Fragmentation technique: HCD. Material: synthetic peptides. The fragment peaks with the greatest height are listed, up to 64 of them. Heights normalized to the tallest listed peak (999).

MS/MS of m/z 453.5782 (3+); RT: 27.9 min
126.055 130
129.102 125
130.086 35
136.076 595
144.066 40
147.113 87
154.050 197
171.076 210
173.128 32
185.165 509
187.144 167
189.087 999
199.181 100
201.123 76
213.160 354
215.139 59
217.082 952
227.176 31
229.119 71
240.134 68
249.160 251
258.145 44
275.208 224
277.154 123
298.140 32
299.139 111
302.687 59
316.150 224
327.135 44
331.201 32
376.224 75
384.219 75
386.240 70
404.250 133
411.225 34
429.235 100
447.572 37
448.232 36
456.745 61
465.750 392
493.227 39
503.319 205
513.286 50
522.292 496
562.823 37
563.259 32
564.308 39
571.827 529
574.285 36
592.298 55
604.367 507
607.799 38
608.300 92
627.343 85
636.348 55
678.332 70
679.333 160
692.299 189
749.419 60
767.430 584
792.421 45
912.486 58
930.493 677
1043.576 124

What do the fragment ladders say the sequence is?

The 3+ precursor ion, m/z 453.5782, has neutral mass 1357.713 Da.

From the C-terminus, the y series, with water plus one proton (19.018) as its origin:
y1 147.113: +128.095 = K
y2 275.208: +128.095 = K
y3 404.250: +129.042 = E
y4 503.319: +99.069 = V
y5 604.367: +101.048 = T
y6 767.430: +163.063 = Y
y7 930.493: +163.063 = Y
y8 1043.576: +113.083 = L/I
Spacing between the final y ion and MH+: 315.14 = a gap of unknown composition

We read the b series from the N-terminus, starting from a proton (1.007):
b2 217.082: +216.075 = a gap (could be D + T, or E + S, in either order)
b3 316.150: +99.068 = V
b4 429.235: +113.085 = L/I
b5 592.298: +163.063 = Y

Sequence with mass gaps: [216.075]VLYYTVEKK. I and L are not distinguished.

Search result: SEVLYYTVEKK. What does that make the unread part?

216.075 = SE (calculated 216.075)
Total: 1357.713 Da calculated, 1357.713 Da from the precursor.

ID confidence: almost certain
Labelled peaks: y1 (147.113), y2 (275.208), y3 (404.250), y4 (503.319), y5 (604.367), y5++ (302.687), y6 (767.430), y6++ (384.219), y7 (930.493), y7++ (465.750), y8 (1043.576), y8++ (522.292), y9++ (571.827), y10++ (636.348), b2 (217.082), b3 (316.150), b4 (429.235), b5 (592.298), y1-H2O (129.102), y1-NH3 (130.086), y3-H2O (386.240), y6-H2O (749.419), y7-H2O (912.486), y7-H2O++ (456.745), y8-H2O++ (513.286), y9-H2O++ (562.823), y10-H2O++ (627.343), b3-H2O (298.140), b4-H2O (411.225), b5-H2O (574.285), a2 (189.087), prec-H2O+++ (447.572), int TV-CO (173.128), int VL-CO (185.165), int TV (201.123), int VL (213.160), int EV (229.119), int EK-H2O (240.134), int LY-CO (249.160), int EK (258.145), int LY (277.154), int YY-CO (299.139), int YY (327.135), int VLY (376.224), int YTVE (493.227), Y immonium (136.076)